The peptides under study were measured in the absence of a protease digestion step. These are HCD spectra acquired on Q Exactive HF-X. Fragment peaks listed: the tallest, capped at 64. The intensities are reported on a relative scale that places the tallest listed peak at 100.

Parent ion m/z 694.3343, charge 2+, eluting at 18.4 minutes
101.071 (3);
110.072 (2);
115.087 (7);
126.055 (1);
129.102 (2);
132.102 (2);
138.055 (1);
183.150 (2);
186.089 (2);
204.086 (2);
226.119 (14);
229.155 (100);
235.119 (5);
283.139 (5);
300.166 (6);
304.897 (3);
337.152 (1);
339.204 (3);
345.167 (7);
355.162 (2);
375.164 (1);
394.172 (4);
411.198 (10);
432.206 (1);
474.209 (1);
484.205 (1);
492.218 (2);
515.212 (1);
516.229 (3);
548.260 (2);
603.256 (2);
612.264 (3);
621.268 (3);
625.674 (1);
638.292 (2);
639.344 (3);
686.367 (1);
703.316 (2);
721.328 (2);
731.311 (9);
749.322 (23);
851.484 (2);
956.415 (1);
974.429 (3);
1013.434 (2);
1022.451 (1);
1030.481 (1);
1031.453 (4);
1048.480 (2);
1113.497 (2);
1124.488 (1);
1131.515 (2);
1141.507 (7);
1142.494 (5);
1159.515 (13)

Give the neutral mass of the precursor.
First m/z − 1.00728, then × 2: 1386.654 Da.

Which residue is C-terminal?
Leucine or isoleucine (L/I).

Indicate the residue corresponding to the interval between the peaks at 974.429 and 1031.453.
Subtraction gives 57.024, which matches the residue mass of glycine (G) (57.021).

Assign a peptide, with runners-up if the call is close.
HPQEEQPQGQPI
Probability correct: 0.99
Also possible: n/a

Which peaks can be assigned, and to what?
132.102 y1
229.155 y2
639.344 y6
235.119 b2
492.218 b4
621.268 b5
749.322 b6
375.164 b6 2+
974.429 b8
1031.453 b9
516.229 b9 2+
1159.515 b10
339.204 y3-H2O
345.167 b3-H2O
474.209 b4-H2O
603.256 b5-H2O
731.311 b6-H2O
956.415 b8-H2O
1013.434 b9-H2O
1141.507 b10-H2O
1142.494 b10-NH3
721.328 a6
1131.515 a10
186.089 int(QG)
226.119 int(PQ)
283.139 int(PQG)
337.152 int(PQE-H2O)
355.162 int(PQE)
411.198 int(QPQG)
484.205 int(PQEE)
515.212 int(QEEQ)
612.264 int(PQEEQ)
101.071 Q immonium
110.072 H immonium